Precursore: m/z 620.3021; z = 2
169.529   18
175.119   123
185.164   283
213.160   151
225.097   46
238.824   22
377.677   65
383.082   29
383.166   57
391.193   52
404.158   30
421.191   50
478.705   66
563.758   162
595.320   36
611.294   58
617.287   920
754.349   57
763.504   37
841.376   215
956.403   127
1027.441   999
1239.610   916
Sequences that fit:
- LVADSHPESER (99%)
Modifications: none
Chemical formula: C51H82N16O20
Calculated mass: 1238.5891 Da
Error: +0.4 ppm
Bond coverage: 8 of 10
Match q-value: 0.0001
Protein's organism: Homo sapiens
Measured neutral mass: 1238.590 Da
Peak labels: 175.12 [y(1)], 391.19 [y(3)], 617.29 [y(5)], 754.35 [y(6)], 377.68 [y(6)^2], 841.38 [y(7)], 421.19 [y(7)^2], 956.40 [y(8)], 478.71 [y(8)^2], 1027.44 [y(9)], 563.76 [y(10)^2], 213.16 [b(2)], 185.16 [a(2)], 611.29 [parent-H2O^2], 225.10 [int(SH)]

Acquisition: The sample was obtained from Homo sapiens. Sample conditions: strain: LS174T; material: colon epithelial cell line. The digest was prepared with trypsin. Which instrument? Q Exactive. Multiply charged fragments may be listed at their singly charged m/z, since the data were charge-deconvoluted.